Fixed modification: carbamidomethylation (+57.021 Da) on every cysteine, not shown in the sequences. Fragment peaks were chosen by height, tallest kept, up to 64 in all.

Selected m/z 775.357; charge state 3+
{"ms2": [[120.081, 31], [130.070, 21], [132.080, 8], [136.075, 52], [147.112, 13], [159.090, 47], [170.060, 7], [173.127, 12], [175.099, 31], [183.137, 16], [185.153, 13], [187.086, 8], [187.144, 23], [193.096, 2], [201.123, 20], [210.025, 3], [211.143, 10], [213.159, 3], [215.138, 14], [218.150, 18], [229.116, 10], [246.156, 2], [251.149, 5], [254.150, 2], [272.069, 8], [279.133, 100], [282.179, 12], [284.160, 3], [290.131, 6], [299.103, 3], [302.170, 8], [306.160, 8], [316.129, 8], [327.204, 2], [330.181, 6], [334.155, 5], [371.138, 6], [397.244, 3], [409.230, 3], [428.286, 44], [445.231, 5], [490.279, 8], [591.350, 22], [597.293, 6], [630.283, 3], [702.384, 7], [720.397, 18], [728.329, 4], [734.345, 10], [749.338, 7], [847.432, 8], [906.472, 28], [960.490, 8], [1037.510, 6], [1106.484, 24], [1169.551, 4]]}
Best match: ECVQLHGGWGYMWEYPIAK
Confidence: 90%
Mods: only the fixed ones
Molecular formula: C108H150N26O28S2
Calculated mass: 2323.0554 Da
Explained intensity: 47%
Cleavages seen: 7 of 18
Protein: Long-chain specific acyl-CoA dehydrogenase, mitochondrial (Acadl, P51174)
Protein positions: 382-400
Taxon: Mus musculus
Peptide ends: one end was not made by the enzyme
Order taken from the database: E1-Y11, P16-I17
Peak identities: immonium Y 136.08 | y(1) 147.11 | immonium W 159.09 | y(2)-NH3 201.12 | internal PI 211.14 | y(2) 218.15 | internal LH 251.15 | b(2)-H2O 272.07 | internal PIA 282.18 | internal WE 316.13 | b(3)-H2O 371.14 | y(4) 428.29 | y(7)-NH3 2+ 445.23 | y(5) 591.35 | y(6)-H2O 702.38 | y(6) 720.40 | b(6)-H2O 749.34 | y(7) 906.47 | y(8) 1037.51 | b(10)-H2O 1106.48

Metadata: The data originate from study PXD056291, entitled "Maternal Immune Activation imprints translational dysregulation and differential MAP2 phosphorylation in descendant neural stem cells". The sample was obtained from Mus musculus. Peptides were produced with trypsin as the protease. Instrument of acquisition: Q Exactive.